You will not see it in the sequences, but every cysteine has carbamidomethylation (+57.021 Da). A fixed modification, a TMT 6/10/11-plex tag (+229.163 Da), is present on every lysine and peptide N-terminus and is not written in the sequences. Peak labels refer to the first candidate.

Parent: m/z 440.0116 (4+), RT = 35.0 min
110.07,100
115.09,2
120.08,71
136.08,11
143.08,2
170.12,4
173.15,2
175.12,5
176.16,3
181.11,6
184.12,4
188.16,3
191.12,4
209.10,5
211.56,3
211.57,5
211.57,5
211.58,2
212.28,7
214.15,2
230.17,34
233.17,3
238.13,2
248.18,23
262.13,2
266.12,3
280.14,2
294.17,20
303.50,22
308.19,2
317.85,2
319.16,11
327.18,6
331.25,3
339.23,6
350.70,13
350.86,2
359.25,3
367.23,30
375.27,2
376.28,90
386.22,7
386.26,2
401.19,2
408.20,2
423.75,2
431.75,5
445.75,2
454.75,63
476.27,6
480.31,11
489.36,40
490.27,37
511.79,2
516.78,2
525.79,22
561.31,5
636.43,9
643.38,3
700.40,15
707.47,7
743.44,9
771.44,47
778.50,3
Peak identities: H immonium 110.07, int AA-CO 115.09, F immonium 120.08, Y immonium 136.08, int AA 143.08, int AH-CO 181.11, b_1(2+) 184.12, int AH 209.10, intact tag 230.17, int GAH 266.12, int AHA 280.14, b_6(3+) 303.50, b_7(3+) 327.18, a_1 339.23, b_4(2+) 350.70, b_8(3+) 350.86, y_1-NH3 359.25, b_1 367.23, y_1 376.28, b_5(2+) 386.22, b_6-H2O(2+) 445.75, b_6(2+) 454.75, b_2 480.31, y_2 489.36, b_7(2+) 490.27, b_8-H2O(2+) 516.78, b_8(2+) 525.79, b_9(2+) 561.31, y_3 636.43, b_3 643.38, b_4 700.40, y_4 707.47, a_5 743.44, b_5 771.44, y_5 778.50
Proposed peptides:
1) HIYGAHAAAFLK - secure
Modifications: only the fixed ones | Chemical formula: C78[13C]8H131N19[15N]2O18 | Precursor error: -1.0 ppm | Explained intensity: 83% | Cleavages seen: 11 of 11 | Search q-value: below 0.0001 | Neutral mass: 1756.017 Da | Stretches of unproven order: none

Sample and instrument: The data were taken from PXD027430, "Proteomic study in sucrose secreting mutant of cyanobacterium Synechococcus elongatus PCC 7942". Organism(s): Synechococcus elongatus PCC 7942 = FACHB-805. Recorded for this sample: strain: PCC 7942. Digestion protease: trypsin. The spectra were recorded on Q Exactive HF.